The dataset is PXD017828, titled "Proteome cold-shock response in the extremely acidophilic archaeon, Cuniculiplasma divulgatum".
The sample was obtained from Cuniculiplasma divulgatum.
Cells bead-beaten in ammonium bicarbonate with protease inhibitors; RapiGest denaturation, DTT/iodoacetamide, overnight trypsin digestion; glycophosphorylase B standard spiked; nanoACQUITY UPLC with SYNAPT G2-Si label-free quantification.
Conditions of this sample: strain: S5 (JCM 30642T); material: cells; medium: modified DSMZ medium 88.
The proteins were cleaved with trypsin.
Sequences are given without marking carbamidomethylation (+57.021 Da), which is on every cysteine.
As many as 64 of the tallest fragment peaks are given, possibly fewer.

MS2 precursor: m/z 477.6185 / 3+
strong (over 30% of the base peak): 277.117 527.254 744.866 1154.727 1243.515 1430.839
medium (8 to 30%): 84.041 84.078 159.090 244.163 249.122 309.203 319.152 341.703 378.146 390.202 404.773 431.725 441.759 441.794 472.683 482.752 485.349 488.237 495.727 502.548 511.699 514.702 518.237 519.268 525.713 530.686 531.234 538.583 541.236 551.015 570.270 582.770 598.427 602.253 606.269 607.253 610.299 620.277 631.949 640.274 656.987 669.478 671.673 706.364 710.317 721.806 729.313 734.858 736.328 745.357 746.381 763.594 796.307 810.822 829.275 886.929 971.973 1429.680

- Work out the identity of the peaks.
  244.163 = y(2); 249.122 = a(2); 277.117 = b(2); 390.202 = b(3); 485.349 = y(4); 598.427 = y(5); 745.357 = b(6)-NH3; 1154.727 = y(10); 1430.839 = parent

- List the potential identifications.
  FEILQMAILKPK, firm

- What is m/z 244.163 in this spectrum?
  The ion observed at m/z 244.163 is y(2). It represents the last 2 residues (PK), charge 1+.

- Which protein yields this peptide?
  FeS assembly ATPase SufC (CPM_0640, A0A1N5TSS3), residues 153 to 164.

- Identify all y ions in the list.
  y2, y4, y5 and y10.

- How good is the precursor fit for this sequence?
  Using the theoretical m/z of 477.6195, one obtains an error of -2.1 ppm.